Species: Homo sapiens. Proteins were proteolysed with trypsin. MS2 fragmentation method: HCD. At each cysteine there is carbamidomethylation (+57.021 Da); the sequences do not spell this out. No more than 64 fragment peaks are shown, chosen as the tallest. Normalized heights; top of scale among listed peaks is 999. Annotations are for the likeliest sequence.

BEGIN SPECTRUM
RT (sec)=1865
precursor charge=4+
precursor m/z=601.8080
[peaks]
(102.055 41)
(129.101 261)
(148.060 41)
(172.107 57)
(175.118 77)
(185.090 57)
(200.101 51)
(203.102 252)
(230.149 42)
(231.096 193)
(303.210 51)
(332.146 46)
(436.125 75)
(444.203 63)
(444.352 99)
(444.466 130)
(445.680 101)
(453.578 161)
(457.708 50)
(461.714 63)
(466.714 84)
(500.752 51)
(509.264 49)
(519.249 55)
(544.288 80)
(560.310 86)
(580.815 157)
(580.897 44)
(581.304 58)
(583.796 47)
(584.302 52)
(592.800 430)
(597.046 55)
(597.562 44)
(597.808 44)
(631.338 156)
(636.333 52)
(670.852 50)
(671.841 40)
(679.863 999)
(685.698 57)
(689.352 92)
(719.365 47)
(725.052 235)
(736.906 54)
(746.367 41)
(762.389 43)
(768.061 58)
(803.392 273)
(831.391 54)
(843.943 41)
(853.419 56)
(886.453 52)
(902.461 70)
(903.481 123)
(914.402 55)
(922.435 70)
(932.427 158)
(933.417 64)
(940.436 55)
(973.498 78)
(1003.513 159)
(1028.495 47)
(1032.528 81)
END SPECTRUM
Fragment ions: imm E 102.055; y1 175.118; a2 203.102; int TK 230.149; b2 231.096; y2 303.210; b3 332.146; y11(3+) 453.578; b8-H2O(2+) 457.708; b8(2+) 466.714; y4 560.310; y9(2+) 580.815; y10(2+) 631.338; y11-H2O(2+) 670.852; y11(2+) 679.863; y5 689.352; y18(3+) 725.052; y19(3+) 768.061; b7 831.391; y14(2+) 843.943; y7-NH3 886.453; y7 903.481; b8-H2O 914.402; b8 932.427; b9-NH3 1028.495; y8 1032.528
Likeliest peptide: TETQEKNTLPTKETIEQEKR isolated at M+1 - medium